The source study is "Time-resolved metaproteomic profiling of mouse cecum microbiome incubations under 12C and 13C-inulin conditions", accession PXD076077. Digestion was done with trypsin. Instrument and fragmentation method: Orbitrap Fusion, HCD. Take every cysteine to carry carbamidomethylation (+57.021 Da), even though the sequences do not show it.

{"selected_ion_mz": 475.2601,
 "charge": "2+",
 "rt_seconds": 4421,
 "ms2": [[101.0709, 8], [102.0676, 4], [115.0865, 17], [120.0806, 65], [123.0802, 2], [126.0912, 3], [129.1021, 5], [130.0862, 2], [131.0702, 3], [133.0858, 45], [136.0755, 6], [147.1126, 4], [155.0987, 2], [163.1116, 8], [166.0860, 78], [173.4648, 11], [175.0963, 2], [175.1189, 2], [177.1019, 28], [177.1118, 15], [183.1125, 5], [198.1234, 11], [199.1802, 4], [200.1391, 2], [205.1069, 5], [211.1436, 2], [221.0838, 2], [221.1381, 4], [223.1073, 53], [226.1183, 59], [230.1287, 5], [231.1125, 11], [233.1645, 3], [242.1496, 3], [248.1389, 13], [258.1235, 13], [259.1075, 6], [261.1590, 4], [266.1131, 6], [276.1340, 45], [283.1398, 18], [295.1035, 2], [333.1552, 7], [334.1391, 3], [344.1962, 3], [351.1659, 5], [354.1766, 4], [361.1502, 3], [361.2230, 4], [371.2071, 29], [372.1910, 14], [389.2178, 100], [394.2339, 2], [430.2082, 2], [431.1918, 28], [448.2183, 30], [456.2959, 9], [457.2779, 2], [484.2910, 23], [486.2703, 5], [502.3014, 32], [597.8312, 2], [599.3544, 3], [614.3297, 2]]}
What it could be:
1) QFLIPQGF (prob. 0.99)
Modifications: none
Theoretical neutral mass: 948.5069 Da
Precursor error: -1.3 ppm
Share of listed intensity explained: 73%
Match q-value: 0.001
Measured neutral mass: 948.506 Da
Peptide ends: one end was not made by the enzyme
What each peak is: y(1) (166.09), y(2) (223.11), y(3) (351.17), y(4) (448.22), b(2) (276.13), b(3) (389.22), b(4) (502.30), b(5) (599.35), y(3)-H2O (333.16), y(3)-NH3 (334.14), y(4)-H2O (430.21), y(4)-NH3 (431.19), b(2)-H2O (258.12), b(2)-NH3 (259.11), b(3)-H2O (371.21), b(3)-NH3 (372.19), b(4)-H2O (484.29), a(1) (101.07), a(2) (248.14), a(3) (361.22), PQ-CO internal (198.12), IP internal (211.14), PQ internal (226.12), FL-CO internal (233.16), FL internal (261.16), PQG internal (283.14), immonium F (120.08)